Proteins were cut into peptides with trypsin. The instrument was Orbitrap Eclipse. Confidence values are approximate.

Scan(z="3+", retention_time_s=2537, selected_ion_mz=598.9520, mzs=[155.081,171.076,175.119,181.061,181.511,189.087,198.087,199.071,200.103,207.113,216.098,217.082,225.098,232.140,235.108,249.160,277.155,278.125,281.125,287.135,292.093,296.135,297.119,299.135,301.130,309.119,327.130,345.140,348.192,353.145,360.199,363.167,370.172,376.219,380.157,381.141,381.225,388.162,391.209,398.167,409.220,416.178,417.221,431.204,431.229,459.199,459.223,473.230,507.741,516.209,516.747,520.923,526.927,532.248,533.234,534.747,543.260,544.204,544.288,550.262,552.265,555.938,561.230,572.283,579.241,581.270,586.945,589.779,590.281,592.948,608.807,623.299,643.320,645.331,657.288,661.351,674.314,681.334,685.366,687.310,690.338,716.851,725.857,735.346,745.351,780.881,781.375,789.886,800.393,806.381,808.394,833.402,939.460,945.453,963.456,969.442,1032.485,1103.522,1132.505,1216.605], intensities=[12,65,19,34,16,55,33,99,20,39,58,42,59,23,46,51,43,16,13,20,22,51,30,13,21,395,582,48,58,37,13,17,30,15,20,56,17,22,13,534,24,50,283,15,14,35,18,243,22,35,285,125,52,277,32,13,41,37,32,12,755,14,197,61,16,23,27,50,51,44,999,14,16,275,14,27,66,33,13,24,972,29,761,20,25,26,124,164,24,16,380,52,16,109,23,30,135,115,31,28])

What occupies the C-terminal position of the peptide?
Arginine (R).

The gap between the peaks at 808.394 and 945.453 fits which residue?
The match is histidine (H): gap 137.059, residue mass 137.059.

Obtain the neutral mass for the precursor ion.
1793.834 Da = 3 × (m/z − 1.00728).

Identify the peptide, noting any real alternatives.
ESQAYLASHYLDGQGR (firm)

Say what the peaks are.
y1 at 175.119, a2 at 189.087, SQ-18 internal at 198.087, b2-18 at 199.071, QA internal at 200.103, AY-28 internal at 207.113, SQ internal at 216.098, b2 at 217.082, SH internal at 225.098, y2 at 232.140, AY internal at 235.108, YL-28 internal at 249.160, YL internal at 277.155, ASH-18 internal at 278.125, SQA internal at 287.135, ASH internal at 296.135, HY internal at 301.130, b3-18 at 327.130, b3 at 345.140, AYL internal at 348.192, y3 at 360.199, QAY internal at 363.167, SHY internal at 388.162, b4-18 at 398.167, LASH internal at 409.220, b4 at 416.178, y4 at 417.221, ASHY internal at 459.199, y8^2 at 473.230, y9-18^2 at 507.741, y9^2 at 516.747, y14^3 at 526.927, y5 at 532.248, y10-18^2 at 543.260, y10^2 at 552.265, y15^3 at 555.938, b5-18 at 561.230, b5 at 579.241, precursor-18^3 at 592.948, y11^2 at 608.807, b11-18^2 at 623.299, y6 at 645.331, b6-18 at 674.314, y12-18^2 at 681.334, y12^2 at 690.338, y13-18^2 at 716.851, y13^2 at 725.857, b7-18 at 745.351, y14-18^2 at 780.881, y14-17^2 at 781.375, y14^2 at 789.886, y7 at 808.394, y15^2 at 833.402, y8 at 945.453, b9-18 at 969.442, y9 at 1032.485, y10 at 1103.522, b10-18 at 1132.505, y11 at 1216.605